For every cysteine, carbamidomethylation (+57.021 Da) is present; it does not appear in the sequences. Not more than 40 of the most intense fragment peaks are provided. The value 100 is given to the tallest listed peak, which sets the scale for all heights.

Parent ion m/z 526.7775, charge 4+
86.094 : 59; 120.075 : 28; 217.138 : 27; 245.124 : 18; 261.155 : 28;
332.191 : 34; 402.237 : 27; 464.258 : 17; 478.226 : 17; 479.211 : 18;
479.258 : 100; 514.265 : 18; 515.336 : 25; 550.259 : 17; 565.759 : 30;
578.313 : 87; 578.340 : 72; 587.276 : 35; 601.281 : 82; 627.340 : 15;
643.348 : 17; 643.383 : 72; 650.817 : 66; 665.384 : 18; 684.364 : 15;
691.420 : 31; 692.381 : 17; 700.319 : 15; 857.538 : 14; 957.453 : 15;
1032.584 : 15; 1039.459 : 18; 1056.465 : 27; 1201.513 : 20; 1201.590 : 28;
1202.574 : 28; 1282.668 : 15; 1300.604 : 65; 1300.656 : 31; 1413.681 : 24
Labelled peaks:
479.258 → y4
601.281 → b10(2+)
578.340 → y5
650.817 → b11(2+)
1300.604 → b11
86.094 → imm. L/I
332.191 → y3
691.420 → y6
565.759 → b9(2+)
261.155 → y2
217.138 → a2
1413.681 → b12
Candidates: {"MLQEDELRDAVLLVFANK": "90%"}
Modifications: none
Molecular formula: C93H154N24O29S
Calculated mass: 2103.1034 Da
Protein: ADP-ribosylation factor 5 (ARF5, P84085)
Position in protein: 110-127
Species: Homo sapiens
Precursor neutral mass: 2103.081 Da
Order not fixed by the main ion series: M1-D9, N17-K18

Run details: The sample was obtained from Homo sapiens. Experimental condition: material: induced pluripotent stem cells; strain: 32R1-P32. The enzyme used for digestion was trypsin. Recorded on TripleTOF 5600.